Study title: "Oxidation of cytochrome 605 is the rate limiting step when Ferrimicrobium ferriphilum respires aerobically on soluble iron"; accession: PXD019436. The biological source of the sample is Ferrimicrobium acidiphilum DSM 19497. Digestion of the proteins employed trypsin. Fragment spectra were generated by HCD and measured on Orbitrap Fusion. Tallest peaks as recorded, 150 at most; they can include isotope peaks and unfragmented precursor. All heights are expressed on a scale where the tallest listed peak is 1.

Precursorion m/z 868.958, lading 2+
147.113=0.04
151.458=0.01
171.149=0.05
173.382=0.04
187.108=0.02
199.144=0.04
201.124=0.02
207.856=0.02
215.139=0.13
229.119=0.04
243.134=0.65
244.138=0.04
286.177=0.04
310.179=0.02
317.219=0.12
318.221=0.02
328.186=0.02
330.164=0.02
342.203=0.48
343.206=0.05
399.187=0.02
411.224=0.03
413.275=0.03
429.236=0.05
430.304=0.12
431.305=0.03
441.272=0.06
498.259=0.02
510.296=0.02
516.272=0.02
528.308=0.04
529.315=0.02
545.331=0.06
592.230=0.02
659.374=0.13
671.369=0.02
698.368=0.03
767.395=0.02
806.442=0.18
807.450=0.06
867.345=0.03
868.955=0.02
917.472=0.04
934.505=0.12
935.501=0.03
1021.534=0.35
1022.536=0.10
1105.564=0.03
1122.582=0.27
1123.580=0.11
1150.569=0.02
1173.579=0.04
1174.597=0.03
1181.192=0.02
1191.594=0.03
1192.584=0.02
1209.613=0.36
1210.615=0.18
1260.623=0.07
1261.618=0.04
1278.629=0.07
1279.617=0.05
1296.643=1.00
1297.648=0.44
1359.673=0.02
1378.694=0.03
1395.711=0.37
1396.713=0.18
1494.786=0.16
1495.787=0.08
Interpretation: IEVVSSTSQFNDIGIK
Est. probability: 99%
Modifications: none; Share of listed intensity explained: 91%; Cleavages seen: 13 of 15; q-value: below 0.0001; Stretches of unproven order: I1-E2, G14-I15
Annotation:
147.113: y1
171.149: internal VV-CO
187.108: internal VS
199.144: internal VV
201.124: internal EV-CO
215.139: a2
229.119: internal EV
243.134: b2
244.138: b2 M+1
286.177: internal VVS
310.179: internal EVV-H2O
317.219: y3
318.221: y3 M+1
328.186: internal EVV
342.203: b3
343.206: b3 M+1
413.275: y4-NH3
430.304: y4
431.305: y4 M+1
441.272: b4
510.296: b5-H2O
528.308: b5
529.315: b5 M+1
545.331: y5
659.374: y6
698.368: y13 2+
806.442: y7
807.450: y7 M+1
868.955: precursor 2+
917.472: y8-NH3
934.505: y8
935.501: y8 M+1
1021.534: y9
1022.536: y9 M+1
1105.564: y10-NH3
1122.582: y10
1123.580: y10 M+1
1191.594: y11-H2O
1209.613: y11
1210.615: y11 M+1
1278.629: y12-H2O
1296.643: y12
1297.648: y12 M+1
1378.694: y13-NH3
1395.711: y13
1396.713: y13 M+1
1494.786: y14
1495.787: y14 M+1